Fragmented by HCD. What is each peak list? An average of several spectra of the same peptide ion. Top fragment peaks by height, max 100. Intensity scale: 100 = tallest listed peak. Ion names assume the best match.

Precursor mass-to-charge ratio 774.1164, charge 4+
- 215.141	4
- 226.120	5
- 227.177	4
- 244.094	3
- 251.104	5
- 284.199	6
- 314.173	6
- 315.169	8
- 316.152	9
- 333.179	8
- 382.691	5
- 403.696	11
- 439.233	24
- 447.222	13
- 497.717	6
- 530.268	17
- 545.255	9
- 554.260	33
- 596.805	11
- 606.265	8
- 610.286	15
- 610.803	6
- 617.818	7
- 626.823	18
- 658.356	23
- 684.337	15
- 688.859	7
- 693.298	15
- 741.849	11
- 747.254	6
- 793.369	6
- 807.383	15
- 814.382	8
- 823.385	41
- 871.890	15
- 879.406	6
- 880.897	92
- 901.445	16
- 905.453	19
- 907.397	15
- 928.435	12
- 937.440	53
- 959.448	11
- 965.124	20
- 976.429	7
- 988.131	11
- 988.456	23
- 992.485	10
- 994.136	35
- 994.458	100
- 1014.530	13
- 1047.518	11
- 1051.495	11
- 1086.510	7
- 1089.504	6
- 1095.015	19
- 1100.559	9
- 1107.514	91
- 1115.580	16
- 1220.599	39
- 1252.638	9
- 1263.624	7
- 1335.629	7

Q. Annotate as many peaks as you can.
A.
- y3 +EGK, 333.179
- y4 +N, 447.222
- y5 +Y, 610.286
- y7 +KY, 901.445
- y8 +L, 1014.530
- y9 +T, 1115.580
- y10 +H, 1252.638
- y10(2+), 626.823
- y11(2+) +D, 684.337
- y12(2+) +D, 741.849
- y13(2+) +Y, 823.385
- y14(2+) +D, 880.897
- y15(2+) +I, 937.440
- y17(2+) +DL, 1051.495
- y18(2+) +S, 1095.015
- y24(3+), 965.124
- y25(3+) +S, 994.136
- b7(2+), 403.696
- b8 +V, 905.453
- b9 +S, 992.485
- b10 +D, 1107.514
- b10(2+), 554.260
- b11 +L, 1220.599
- b11(2+), 610.803
- y3-H2O, 315.169
- y3-NH3, 316.152
- y10-H2O(2+), 617.818
- y13-H2O(2+), 814.382
- y14-H2O(2+), 871.890
- y15-H2O(2+), 928.435
- b10-H2O, 1089.504
- b10-H2O(2+), 545.255
- internal-TL, 215.141
- internal-LI, 227.177
- internal-NE, 244.094
- y25(3+)+i, 994.458

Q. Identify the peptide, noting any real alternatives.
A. ISGYRNDVSDLIDYDDHTLKYYNEGK [99%]